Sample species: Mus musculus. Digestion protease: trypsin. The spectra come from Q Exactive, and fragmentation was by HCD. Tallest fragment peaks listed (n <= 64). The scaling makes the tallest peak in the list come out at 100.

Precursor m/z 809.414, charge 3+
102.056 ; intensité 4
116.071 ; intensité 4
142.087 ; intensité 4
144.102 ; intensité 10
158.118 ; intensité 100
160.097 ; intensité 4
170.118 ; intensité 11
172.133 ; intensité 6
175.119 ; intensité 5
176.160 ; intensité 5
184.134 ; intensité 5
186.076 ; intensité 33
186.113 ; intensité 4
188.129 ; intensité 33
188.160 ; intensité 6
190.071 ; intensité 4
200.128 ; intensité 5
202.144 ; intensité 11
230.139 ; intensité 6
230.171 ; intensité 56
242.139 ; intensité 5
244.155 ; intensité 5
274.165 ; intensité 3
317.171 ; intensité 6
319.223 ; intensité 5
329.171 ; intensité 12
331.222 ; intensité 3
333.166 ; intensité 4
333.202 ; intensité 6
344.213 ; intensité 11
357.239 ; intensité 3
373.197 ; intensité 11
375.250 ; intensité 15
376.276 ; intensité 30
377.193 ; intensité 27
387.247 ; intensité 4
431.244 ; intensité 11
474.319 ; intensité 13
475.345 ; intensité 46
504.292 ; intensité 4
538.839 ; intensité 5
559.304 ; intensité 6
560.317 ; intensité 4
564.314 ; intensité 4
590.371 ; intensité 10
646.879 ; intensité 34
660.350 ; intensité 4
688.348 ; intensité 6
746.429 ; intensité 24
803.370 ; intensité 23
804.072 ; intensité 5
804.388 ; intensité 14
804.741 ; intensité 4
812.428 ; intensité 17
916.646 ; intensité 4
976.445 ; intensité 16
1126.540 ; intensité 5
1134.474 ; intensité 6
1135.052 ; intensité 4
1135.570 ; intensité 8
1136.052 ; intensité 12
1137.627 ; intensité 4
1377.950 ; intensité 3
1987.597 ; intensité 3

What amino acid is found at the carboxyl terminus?
Lysine, K.

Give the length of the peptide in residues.
The peptide is 15 residues long.

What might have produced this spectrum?
1. (tmt)-NSQEDSEDSEEK(tmt)DVK(tmt)	99%

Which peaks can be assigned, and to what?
{"imm(E)": 102.056, "whole tag": 230.171, "b1": 344.213, "y1": 376.276, "b2": 431.244, "y4++": 474.319, "y2": 475.345, "y5++": 538.839, "b3": 559.304, "y3": 590.371, "y7++": 646.879, "a4": 660.350, "b4": 688.348, "b5": 803.370, "y10++": 812.428, "b13++": 976.445, "b8": 1134.474}

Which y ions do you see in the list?
y1, y2, y3, y4, y5, y7 and y10.

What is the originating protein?
Nuclear ubiquitous casein and cyclin-dependent kinase substrate 1 (Nucks1, Q80XU3), residues 53 to 67.